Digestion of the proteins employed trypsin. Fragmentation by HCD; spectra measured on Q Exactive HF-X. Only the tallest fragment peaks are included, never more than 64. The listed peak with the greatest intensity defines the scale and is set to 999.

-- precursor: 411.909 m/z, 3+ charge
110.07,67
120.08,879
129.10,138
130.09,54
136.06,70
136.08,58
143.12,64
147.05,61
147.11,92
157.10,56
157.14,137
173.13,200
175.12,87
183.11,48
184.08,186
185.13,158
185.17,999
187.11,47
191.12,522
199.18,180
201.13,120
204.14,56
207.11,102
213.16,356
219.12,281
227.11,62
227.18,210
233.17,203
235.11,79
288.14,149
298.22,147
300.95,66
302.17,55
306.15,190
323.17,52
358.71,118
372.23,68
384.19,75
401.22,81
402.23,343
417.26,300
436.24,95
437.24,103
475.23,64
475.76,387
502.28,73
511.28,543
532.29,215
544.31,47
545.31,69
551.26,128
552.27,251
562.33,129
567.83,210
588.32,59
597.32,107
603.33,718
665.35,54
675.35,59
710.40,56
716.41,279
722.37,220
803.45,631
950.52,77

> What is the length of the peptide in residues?
Length: 11 residues.

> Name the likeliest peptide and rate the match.
VLAFSIAN(deam)NRK (95%)

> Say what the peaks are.
m/z 120.08: immonium F
m/z 129.10: y1-H2O
m/z 130.09: y1-NH3
m/z 147.11: y1
m/z 157.14: internal LA-CO
m/z 173.13: internal SI-CO
m/z 183.11: internal SI-H2O
m/z 185.13: internal LA
m/z 185.17: a2
m/z 191.12: internal AF-CO
m/z 201.13: internal SI
m/z 207.11: internal FS-CO
m/z 213.16: b2
m/z 219.12: internal AF
m/z 235.11: internal FS
m/z 288.14: internal AFS-H2O
m/z 302.17: y5++
m/z 306.15: internal AFS
m/z 358.71: y6++
m/z 402.23: y7++
m/z 417.26: y3
m/z 475.76: y8++
m/z 502.28: y9-H2O++
m/z 511.28: y9++
m/z 532.29: y4
m/z 567.83: y10++
m/z 603.33: y5
m/z 716.41: y6
m/z 803.45: y7
m/z 950.52: y8

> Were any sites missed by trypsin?
missed=1; after R10.